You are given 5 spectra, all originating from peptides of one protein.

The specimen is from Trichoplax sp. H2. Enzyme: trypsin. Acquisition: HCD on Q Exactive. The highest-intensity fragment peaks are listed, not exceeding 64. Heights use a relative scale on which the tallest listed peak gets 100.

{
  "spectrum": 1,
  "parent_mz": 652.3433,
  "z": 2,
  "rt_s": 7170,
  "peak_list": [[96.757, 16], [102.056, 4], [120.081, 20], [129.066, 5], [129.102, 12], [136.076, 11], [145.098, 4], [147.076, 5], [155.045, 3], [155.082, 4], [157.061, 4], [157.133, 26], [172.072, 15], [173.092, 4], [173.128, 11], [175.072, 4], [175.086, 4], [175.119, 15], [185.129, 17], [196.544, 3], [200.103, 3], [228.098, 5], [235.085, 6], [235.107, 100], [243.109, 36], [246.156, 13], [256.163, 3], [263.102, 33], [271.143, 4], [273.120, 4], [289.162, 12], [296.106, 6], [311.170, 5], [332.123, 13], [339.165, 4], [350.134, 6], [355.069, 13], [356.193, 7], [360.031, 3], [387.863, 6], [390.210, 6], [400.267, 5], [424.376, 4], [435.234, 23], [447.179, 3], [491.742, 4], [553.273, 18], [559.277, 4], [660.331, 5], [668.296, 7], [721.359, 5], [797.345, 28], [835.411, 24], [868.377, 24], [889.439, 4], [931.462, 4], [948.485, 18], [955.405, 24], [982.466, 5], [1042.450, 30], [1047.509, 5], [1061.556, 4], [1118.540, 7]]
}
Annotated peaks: 136.08 immonium Y, 155.05 b2-NH3+, 172.07 b2+, 175.12 y1+, 243.11 b3+, 273.12 internal NSA, 339.17 b4-NH3+, 356.19 b4+, 435.23 y3+, 721.36 y6+, 835.41 y7+, 931.46 y8-NH3+, 948.49 y8+, 1061.56 y9+
Candidate peptides:
#1 GNALINSAQPYR | 99%
Another precursor seems to contribute: DFSSAEDYTGGR, 2+, precursor 652.77. Ions: 263.10 b2+, 289.16 y3+, 350.13 b3+, 390.21 y4+, 553.27 y5+, 668.30 y6+, 797.35 y7+, 868.38 y8+, 1042.45 y10+

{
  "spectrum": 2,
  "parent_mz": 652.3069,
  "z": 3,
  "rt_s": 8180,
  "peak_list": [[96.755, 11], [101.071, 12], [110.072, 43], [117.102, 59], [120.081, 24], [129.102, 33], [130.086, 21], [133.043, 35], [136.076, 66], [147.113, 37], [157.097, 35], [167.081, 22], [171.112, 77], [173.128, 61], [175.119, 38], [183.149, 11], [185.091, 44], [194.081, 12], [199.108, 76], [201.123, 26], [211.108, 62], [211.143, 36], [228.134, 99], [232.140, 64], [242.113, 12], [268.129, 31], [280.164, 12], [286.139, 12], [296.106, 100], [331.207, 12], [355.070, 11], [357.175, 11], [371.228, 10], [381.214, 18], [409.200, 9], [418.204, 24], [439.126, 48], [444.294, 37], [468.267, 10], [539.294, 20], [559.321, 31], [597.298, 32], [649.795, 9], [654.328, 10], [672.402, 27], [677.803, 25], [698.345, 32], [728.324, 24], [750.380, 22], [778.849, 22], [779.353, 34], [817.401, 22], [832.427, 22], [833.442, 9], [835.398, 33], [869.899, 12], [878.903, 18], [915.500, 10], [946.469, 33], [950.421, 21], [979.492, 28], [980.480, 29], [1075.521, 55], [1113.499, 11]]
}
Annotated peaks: 110.07 immonium H, 120.08 immonium F, 136.08 immonium Y, 171.11 a2+, 175.12 y1+, 199.11 b2+, 242.11 internal GPS, 268.13 b3-H2O+, 286.14 b3+, 381.21 b4-H2O+, 409.20 y7-H2O++, 418.20 y7++, 597.30 y5+, 677.80 y12++, 698.35 y6+, 728.32 y13++, 778.85 y14++, 779.35 y14++ M+1, 817.40 y7-H2O+, 835.40 y7+, 869.90 y16-H2O++, 878.90 y16++, 950.42 y8+, 1113.50 y9+
Candidate peptides:
#1 TPSLTTGPSYDHTTFSSR | 99%
Another precursor seems to contribute: VQENC(cam)IDLVGR, 2+, precursor 651.83. Ions: 228.13 b2+, 232.14 y2+, 331.21 y3+, 357.18 b3+, 444.29 y4+, 559.32 y5+, 672.40 y6+, 832.43 y7+, 946.47 y8+, 1075.52 y9+

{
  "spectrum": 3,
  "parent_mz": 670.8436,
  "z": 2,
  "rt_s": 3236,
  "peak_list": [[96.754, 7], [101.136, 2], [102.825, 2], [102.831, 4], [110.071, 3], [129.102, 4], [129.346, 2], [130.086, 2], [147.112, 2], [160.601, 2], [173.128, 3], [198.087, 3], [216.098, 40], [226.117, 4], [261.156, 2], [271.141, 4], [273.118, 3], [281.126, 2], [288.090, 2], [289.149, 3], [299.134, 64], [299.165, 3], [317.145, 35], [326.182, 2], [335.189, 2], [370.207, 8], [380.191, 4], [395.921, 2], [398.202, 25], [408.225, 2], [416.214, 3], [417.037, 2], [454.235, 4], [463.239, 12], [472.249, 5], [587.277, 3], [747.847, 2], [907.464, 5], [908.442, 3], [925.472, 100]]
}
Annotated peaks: 110.07 immonium H, 129.10 y1-H2O+, 130.09 y1-NH3+, 147.11 y1+, 198.09 b2-H2O+, 216.10 b2+, 226.12 internal PQ, 289.15 a3+, 299.13 b3-H2O+, 317.15 b3+, 335.19 y3+, 398.20 b4-H2O+, 416.21 b4+, 454.24 y4-H2O+, 463.24 y8++, 472.25 y4+, 587.28 y5+, 907.46 y8-H2O+, 908.44 y8-NH3+, 925.47 y8+
Candidate peptides:
#1 TNTVPQIDHSTK | 99%

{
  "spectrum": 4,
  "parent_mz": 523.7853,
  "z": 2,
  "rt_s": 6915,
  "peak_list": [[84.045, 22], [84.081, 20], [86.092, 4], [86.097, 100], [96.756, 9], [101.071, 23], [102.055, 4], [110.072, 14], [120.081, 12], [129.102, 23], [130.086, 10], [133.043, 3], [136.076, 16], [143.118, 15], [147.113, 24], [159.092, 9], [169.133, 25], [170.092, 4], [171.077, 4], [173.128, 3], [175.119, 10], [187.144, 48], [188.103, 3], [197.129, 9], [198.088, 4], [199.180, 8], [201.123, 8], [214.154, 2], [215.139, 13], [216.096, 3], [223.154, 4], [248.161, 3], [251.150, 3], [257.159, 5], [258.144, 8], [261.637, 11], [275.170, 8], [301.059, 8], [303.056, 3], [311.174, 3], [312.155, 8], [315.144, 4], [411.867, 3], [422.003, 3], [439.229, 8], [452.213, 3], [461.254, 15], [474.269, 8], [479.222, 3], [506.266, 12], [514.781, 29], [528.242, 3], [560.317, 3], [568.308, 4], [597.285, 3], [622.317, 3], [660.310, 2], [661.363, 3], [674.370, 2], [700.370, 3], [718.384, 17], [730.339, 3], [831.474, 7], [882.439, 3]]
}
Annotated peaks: 84.05 immonium Q-NH3, 84.08 immonium K-NH3, 86.10 immonium L/I, 101.07 a1+, 129.10 y1-H2O+, 130.09 y1-NH3+, 147.11 y1+, 159.09 immonium W, 173.13 internal SL-CO, 188.10 a2+, 198.09 b2-H2O+, 201.12 internal SL, 216.10 b2+, 257.16 y2-H2O+, 258.14 y2-NH3+, 275.17 y2+, 311.17 b3-H2O+, 312.16 b3-NH3+, 315.14 internal WQ, 514.78 p-H2O++, 560.32 y4+, 568.31 b6-H2O+, 661.36 y5+, 700.37 y6-H2O+, 718.38 y6+, 831.47 y7+, 882.44 b8-H2O+
Candidate peptides:
#1 QSLGTVWQK | 99%

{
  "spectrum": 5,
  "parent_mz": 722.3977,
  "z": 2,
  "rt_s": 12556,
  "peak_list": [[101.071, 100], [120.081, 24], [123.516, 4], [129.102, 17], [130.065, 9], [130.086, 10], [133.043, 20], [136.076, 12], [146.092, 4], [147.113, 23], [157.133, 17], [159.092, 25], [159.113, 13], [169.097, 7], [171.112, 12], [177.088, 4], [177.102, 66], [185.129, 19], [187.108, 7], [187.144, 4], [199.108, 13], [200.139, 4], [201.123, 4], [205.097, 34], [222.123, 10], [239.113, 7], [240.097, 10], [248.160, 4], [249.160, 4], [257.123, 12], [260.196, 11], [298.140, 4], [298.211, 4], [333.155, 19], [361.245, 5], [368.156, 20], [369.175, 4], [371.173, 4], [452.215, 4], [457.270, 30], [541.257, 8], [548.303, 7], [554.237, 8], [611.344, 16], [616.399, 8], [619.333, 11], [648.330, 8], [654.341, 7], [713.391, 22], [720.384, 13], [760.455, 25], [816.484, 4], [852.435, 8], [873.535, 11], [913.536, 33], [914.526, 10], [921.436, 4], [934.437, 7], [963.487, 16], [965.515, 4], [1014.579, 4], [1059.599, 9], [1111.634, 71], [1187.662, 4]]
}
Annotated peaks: 101.07 a1+, 129.10 y1-H2O+, 130.09 y1-NH3+, 147.11 y1+, 159.09 immonium W, 239.11 b2-H2O+, 240.10 b2-NH3+, 257.12 b2+, 260.20 y2+, 361.25 y3+, 368.16 b3-NH3+, 554.24 b4-NH3+, 713.39 p-H2O++, 760.46 y7+, 873.54 y8+, 1187.66 y10+
Candidate peptides:
#1 QQQWLGTQLTIK | 90%

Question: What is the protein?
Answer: MAM domain-containing protein (TRIADDRAFT_59475, B3S5U1, Trichoplax adhaerens).